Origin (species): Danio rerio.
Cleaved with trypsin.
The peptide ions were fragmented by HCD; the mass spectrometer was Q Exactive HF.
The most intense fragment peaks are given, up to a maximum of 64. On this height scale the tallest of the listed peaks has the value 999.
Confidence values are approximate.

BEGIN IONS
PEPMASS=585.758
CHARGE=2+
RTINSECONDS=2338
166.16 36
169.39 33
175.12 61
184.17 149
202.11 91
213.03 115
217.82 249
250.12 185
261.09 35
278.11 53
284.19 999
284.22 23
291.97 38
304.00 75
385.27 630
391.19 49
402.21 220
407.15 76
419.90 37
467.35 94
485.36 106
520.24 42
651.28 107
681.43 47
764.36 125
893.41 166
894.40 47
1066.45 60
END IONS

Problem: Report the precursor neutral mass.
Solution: M = (m/z − 1.00728) × 2 = 1169.501 Da.

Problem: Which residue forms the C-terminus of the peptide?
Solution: Arginine (R)

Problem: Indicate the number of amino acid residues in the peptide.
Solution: Peptide length = 9 residues.

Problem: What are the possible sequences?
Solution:
1. NYELMESER [firm]

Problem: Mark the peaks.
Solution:
250.12	a2
893.41	y7
764.36	y6
651.28	b5
407.15	b3
175.12	y1
278.11	b2
391.19	y3
520.24	b4
261.09	b2-NH3

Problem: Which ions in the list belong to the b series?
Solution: b2, b3, b4 and b5.

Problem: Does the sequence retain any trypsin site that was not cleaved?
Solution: No.

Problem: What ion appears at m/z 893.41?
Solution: What appears at m/z 893.41 is y7, namely the last 7 residues (ELMESER), charge 1+.